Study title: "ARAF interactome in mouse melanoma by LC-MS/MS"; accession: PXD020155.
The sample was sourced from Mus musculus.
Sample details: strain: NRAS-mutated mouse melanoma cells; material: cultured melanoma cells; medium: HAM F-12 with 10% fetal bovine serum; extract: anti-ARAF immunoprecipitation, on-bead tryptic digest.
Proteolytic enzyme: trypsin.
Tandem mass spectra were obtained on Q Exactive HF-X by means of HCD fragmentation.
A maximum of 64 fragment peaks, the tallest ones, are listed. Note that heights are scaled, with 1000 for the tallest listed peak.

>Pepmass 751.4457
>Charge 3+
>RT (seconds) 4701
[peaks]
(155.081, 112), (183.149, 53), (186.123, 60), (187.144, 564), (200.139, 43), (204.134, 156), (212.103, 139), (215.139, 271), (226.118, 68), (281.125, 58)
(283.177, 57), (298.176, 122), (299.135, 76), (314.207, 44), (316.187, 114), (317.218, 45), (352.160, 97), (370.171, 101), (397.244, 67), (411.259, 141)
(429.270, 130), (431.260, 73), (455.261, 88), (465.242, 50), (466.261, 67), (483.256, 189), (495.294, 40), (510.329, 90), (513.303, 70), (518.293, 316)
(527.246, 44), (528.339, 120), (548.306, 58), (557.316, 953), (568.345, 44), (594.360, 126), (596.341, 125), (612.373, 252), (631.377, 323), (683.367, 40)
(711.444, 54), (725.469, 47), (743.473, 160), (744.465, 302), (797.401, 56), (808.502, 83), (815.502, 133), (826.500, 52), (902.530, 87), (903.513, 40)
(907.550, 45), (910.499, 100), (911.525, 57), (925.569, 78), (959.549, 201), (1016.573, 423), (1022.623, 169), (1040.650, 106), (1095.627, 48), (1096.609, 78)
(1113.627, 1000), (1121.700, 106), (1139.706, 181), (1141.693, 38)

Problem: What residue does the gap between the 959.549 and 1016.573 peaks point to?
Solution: Gap: 57.024 | Match: glycine (G) | Residue mass: 57.021

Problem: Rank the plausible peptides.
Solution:
1) TITLVKSPISVPGGSALISNLGK (confidence 99%)

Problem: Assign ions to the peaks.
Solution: int(PG) = 155.081 | y2-H2O = 186.123 | a2 = 187.144 | y2 = 204.134 | int(PGG) = 212.103 | b2 = 215.139 | b3-H2O = 298.176 | int(PGGS) = 299.135 | int(TLV) = 314.207 | b3 = 316.187 | y3 = 317.218 | int(PGGSA) = 370.171 | int(PISV) = 397.244 | b4-H2O = 411.259 | b4 = 429.270 | y4 = 431.260 | int(PGGSAL) = 483.256 | b5-H2O = 510.329 | y5 = 518.293 | b5 = 528.339 | y12-H2O²⁺ = 548.306 | y12²⁺ = 557.316 | y6 = 631.377 | b7 = 743.473 | y7 = 744.465 | y8 = 815.502 | y9 = 902.530 | y10 = 959.549 | y11 = 1016.573 | b10-H2O = 1022.623 | y12 = 1113.627 | b11-H2O = 1121.700 | b11 = 1139.706

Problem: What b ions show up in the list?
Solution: b2, b3, b4, b5, b7 and b11.

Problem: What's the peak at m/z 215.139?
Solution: The annotation at m/z 215.139 is b2, which stands for the first 2 residues (TI), charge 1+.

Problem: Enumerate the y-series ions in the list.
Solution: y2, y3, y4, y5, y6, y7, y8, y9, y10, y11 and y12.